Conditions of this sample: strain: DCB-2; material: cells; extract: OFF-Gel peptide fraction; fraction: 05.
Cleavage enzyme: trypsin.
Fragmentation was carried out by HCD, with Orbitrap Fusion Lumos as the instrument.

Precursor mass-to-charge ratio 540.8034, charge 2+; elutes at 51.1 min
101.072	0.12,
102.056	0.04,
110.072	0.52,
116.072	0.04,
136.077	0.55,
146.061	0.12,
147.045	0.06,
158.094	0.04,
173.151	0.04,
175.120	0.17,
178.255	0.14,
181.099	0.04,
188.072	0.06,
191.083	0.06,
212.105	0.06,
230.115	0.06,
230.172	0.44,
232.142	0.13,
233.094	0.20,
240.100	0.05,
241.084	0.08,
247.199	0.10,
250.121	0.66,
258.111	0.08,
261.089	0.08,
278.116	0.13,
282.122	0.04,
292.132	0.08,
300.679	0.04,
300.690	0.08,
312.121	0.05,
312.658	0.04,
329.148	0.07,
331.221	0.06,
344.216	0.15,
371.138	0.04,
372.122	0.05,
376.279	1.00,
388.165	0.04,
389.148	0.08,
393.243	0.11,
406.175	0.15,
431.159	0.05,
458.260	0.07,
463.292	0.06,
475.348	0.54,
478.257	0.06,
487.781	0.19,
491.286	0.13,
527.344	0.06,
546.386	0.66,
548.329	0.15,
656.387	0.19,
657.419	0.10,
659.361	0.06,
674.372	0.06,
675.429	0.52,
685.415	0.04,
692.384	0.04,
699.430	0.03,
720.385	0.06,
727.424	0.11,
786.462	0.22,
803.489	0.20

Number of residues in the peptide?
It has 7 residues.

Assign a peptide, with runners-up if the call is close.
NYQEAVK[TMT6plex]
Chance of being right: 98%

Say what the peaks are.
- y1, 376.279
- y2, 475.348
- y3, 546.386
- y4, 675.429
- y5, 803.489
- b2, 278.116
- b3, 406.175
- y4-H2O, 657.419
- y5-NH3, 786.462
- y5-H2O^2, 393.243
- b2-NH3, 261.089
- b3-H2O, 388.165
- b3-NH3, 389.148
- a2, 250.121
- int. QE-CO, 230.115
- int. QE-H2O, 240.100
- int. QE, 258.111
- int. YQ, 292.132
- int. QEA, 329.148
- Imm-Q, 101.072
- Imm-E, 102.056
- Imm-Y, 136.077
- cleaved tag, 230.172